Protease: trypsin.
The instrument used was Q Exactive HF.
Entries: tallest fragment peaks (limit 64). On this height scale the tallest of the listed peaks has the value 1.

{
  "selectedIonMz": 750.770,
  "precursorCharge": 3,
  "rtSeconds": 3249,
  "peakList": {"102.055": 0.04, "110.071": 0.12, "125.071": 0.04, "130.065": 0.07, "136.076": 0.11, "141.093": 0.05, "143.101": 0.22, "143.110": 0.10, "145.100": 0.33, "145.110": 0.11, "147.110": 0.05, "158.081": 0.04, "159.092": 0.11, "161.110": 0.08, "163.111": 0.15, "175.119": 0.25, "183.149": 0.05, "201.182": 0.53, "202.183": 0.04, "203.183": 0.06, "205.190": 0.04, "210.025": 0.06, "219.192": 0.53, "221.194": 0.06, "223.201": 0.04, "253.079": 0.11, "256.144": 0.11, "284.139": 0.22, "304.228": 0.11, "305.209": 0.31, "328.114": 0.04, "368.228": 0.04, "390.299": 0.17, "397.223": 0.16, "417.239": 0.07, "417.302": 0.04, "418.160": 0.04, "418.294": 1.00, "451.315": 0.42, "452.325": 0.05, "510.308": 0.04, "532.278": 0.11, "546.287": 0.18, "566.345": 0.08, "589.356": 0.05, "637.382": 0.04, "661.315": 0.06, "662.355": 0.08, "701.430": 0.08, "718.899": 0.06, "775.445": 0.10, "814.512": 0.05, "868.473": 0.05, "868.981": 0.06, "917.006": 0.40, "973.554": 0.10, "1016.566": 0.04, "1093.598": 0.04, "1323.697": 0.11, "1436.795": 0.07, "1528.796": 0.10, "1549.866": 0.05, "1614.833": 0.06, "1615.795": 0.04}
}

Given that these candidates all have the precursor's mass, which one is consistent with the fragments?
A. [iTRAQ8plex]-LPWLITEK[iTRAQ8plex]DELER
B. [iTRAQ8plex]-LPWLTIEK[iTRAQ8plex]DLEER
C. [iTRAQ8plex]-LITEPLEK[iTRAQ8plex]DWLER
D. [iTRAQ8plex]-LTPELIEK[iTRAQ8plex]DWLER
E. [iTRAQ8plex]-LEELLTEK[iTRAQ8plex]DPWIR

A
How many b and y ions match? 16 for A, 13 for B, 4 for C, 4 for D and 3 for E.

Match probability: 99%
Fragment annotation: 102.055 [imm E] | 159.092 [imm W] | 175.119 [y1] | 390.299 [a1] | 397.223 [PWL internal] | 417.239 [y3] | 418.294 [b1] | 510.308 [PWLI internal] | 546.287 [y4] | 661.315 [y5] | 662.355 [y8²⁺] | 701.430 [b3] | 718.899 [y9²⁺] | 775.445 [y10²⁺] | 814.512 [b4] | 868.473 [y11²⁺] | 868.981 [y11²⁺+i] | 917.006 [y12²⁺] | 1093.598 [y6] | 1323.697 [y8] | 1436.795 [y9] | 1549.866 [y10]